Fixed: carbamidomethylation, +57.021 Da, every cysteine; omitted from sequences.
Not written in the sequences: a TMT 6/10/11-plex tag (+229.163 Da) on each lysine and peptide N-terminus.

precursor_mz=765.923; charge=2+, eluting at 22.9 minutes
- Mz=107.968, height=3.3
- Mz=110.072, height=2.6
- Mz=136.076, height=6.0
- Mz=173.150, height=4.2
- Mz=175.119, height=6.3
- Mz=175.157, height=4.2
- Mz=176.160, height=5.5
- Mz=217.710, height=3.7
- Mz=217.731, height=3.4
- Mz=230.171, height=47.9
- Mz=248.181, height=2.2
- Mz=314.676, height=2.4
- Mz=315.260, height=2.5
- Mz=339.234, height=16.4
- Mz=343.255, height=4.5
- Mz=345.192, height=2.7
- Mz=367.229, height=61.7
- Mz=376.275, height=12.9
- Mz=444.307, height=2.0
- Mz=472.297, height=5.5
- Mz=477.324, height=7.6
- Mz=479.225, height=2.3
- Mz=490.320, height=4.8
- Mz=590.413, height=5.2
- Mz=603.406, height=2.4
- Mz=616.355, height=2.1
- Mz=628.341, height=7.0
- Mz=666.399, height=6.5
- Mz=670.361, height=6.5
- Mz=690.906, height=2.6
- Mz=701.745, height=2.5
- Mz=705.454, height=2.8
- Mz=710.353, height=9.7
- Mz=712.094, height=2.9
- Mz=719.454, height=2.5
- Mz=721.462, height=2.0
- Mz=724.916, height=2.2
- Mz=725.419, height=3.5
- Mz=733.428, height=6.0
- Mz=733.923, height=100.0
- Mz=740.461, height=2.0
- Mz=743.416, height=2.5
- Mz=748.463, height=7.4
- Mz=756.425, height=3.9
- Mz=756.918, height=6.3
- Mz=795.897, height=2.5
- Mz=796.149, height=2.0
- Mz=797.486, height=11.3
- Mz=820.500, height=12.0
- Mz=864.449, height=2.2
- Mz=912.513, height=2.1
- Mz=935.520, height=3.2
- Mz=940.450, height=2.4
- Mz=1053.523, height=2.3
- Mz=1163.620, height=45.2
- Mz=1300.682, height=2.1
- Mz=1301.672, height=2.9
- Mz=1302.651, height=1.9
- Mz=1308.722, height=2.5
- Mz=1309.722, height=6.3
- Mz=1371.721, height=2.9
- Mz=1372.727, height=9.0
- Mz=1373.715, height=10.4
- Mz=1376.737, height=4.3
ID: LEM[+15.9949]DGHLNK
Chance of being right: 90%
PTMs: oxidation on M3
Molecular formula: C60[13C]8H113N15[15N]2O20S
Calculated monoisotopic mass: 1529.8278 Da
Explained intensity: 41%
Bonds covered: 8 of 8
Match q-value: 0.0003
Protein match: 45 kDa calcium-binding protein (Sdf4, Q91ZS3)
Residues: 66-74
Precursor neutral mass: 1529.831 Da
Residues whose order the peaks leave open: none
Ion assignments: y(1) (376.275) | y(2) (490.320) | y(3) (603.406) | y(4) (740.461) | y(5) (797.486) | y(6) (912.513) | b(1) (343.255) | b(2) (472.297) | b(4)-64 (670.361) | b(6)-64 (864.449) | a(1) (315.260) | a(2) (444.307) | p-64^2 (733.923) | p-18^2 (756.918) | imm. H (110.072) | whole tag (230.171)
Probably mixed in: HPMDTEITK [z=2] - y(2) (477.324) | y(3) (590.413) | b(4) (710.353) | y(4) (719.454) | y(5) (820.500) | b(7) (1053.523) | y(8) (1163.620)

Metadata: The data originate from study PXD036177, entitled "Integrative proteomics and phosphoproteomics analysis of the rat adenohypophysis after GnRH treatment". The analysed material came from Rattus norvegicus. Conditions of this sample: material: adenohypophysis; multiplexed conditions: negative control and GnRH (gonadorelin) treated. The proteins were cleaved with trypsin. These are HCD spectra acquired on Q Exactive HF.